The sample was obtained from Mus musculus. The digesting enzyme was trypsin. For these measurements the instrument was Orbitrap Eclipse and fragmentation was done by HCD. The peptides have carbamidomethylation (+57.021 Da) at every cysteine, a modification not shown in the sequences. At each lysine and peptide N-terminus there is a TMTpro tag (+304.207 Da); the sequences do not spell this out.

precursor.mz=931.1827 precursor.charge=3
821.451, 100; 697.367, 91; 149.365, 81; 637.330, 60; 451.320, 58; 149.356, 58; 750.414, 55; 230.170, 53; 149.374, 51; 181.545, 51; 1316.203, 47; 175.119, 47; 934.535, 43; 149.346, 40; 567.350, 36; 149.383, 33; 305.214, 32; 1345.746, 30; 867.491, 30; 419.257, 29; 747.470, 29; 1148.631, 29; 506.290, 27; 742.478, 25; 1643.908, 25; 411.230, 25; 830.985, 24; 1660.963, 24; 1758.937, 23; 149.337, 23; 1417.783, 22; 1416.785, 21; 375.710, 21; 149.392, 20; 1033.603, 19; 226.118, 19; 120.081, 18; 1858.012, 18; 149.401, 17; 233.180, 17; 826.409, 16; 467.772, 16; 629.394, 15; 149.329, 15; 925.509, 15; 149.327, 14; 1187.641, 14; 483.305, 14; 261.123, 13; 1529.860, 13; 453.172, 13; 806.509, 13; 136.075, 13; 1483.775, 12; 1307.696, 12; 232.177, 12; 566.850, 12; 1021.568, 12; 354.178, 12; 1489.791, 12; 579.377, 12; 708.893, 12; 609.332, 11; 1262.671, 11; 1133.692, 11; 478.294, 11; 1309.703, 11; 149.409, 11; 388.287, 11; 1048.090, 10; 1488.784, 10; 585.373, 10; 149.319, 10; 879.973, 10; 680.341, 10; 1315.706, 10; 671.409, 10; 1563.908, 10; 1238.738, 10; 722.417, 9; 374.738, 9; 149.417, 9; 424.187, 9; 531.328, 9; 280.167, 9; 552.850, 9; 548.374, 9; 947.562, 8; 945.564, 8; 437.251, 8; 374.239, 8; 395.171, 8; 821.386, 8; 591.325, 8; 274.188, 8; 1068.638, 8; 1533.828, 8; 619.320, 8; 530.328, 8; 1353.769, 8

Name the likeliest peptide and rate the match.
NSMIALVDNLASKEPYYVR
Reliability: 99%

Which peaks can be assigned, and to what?
821.451 = b5+, 697.367 = y5+, 637.330 = b3+, 750.414 = b4+, 175.119 = y1+, 934.535 = b6+, 305.214 = tag ion, 1345.746 = y8+, 419.257 = b1+, 1148.631 = b8+, 506.290 = b2+, 1643.908 = y11+, 1758.937 = y12+, 1417.783 = y9+ 13C, 1416.785 = y9+, 1033.603 = b7+, 1858.012 = y13+, 826.409 = y6+, 925.509 = precursor-NH3+++, 1529.860 = y10+, 136.075 = Imm-Y, 1021.568 = y15++, 708.893 = y9++, 609.332 = a3+, 1262.671 = b9+, 478.294 = a2+, 1048.090 = b14++, 879.973 = y12++, 680.341 = y5-NH3+, 722.417 = a4+, 424.187 = int(PYY), 437.251 = y3+, 274.188 = y2+, 1533.828 = b12+, 619.320 = b3-H2O+

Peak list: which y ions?
y1, y2, y3, y5, y6, y8, y9, y10, y11, y12, y13 and y15.

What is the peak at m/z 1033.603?
The ion b7+ accounts for m/z 1033.603: the first 7 residues (NSMIALV), charge 1+.